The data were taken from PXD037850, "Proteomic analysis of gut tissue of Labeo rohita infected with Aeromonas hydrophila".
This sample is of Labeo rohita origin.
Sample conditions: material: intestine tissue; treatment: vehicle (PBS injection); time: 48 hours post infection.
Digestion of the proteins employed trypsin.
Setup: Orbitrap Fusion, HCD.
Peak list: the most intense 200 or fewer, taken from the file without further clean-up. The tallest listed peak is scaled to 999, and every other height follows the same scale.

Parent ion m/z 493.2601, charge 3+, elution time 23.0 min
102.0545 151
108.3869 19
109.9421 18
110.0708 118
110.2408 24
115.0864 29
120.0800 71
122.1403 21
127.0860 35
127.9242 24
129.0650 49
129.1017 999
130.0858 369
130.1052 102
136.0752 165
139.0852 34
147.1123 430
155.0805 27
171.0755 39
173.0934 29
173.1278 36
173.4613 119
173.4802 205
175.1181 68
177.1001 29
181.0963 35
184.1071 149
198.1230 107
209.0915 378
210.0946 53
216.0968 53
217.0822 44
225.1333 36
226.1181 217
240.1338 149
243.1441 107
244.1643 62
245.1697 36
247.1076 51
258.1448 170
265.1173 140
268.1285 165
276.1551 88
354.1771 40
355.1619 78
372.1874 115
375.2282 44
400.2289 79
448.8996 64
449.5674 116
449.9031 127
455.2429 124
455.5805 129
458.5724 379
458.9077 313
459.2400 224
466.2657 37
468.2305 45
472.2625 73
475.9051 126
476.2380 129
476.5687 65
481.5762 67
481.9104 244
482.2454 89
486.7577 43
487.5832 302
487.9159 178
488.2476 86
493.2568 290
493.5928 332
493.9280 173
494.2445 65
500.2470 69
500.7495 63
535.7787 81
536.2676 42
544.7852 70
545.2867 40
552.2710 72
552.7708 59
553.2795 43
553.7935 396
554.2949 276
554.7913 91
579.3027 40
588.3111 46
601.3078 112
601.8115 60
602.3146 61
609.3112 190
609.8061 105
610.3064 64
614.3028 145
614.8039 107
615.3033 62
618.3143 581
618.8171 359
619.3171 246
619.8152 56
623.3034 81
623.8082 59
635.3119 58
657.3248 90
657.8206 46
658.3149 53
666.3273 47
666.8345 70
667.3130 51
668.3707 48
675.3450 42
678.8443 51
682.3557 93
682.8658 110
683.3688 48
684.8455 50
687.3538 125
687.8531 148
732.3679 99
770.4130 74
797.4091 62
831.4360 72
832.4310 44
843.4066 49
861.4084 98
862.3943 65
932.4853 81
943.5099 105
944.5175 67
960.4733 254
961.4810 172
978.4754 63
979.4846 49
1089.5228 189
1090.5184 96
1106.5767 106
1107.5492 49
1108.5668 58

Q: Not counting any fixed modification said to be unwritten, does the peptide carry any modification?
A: No, none.

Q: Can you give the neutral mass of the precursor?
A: 1476.758 Da = 3 × (m/z − 1.00728).

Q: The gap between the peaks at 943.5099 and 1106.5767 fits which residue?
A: That is a gap of 163.0668, so it matches tyrosine (Y) (residue mass 163.0633).

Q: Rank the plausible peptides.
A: NKEYSVRPEVEK, 99%

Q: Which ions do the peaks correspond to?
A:
imm. E 102.0545
y1-H2O 129.1017
y1-NH3 130.0858
y1-H2O isotope 130.1052
imm. Y 136.0752
y1 147.1123
b2-H2O 225.1333
b2-NH3 226.1181
b2 243.1441
y2-H2O 258.1448
b4++ 268.1285
y2 276.1551
b3-H2O 354.1771
b3-NH3 355.1619
b3 372.1874
y3 375.2282
y11+++ 455.2429
y11+++ isotope 455.5805
y8++ 472.2625
parent-NH3+++ 487.5832
parent-NH3+++ isotope 487.9159
parent-NH3+++ 2nd isotope 488.2476
parent+++ 493.2568
parent+++ isotope 493.5928
parent+++ 2nd isotope 493.9280
y9-H2O++ 544.7852
y9-H2O++ isotope 545.2867
b9++ 552.2710
b9++ isotope 552.7708
y9++ 553.7935
y9++ isotope 554.2949
y9++ 2nd isotope 554.7913
y5 601.3078
y5 isotope 602.3146
y10-H2O++ 609.3112
y10++ 618.3143
y10++ isotope 618.8171
y10++ 2nd isotope 619.3171
y10++ 3rd isotope 619.8152
b11-H2O++ 657.3248
b11-H2O++ isotope 657.8206
b11++ 666.3273
b11++ isotope 666.8345
y11++ 682.3557
y8 943.5099
y8 isotope 944.5175
y9 1106.5767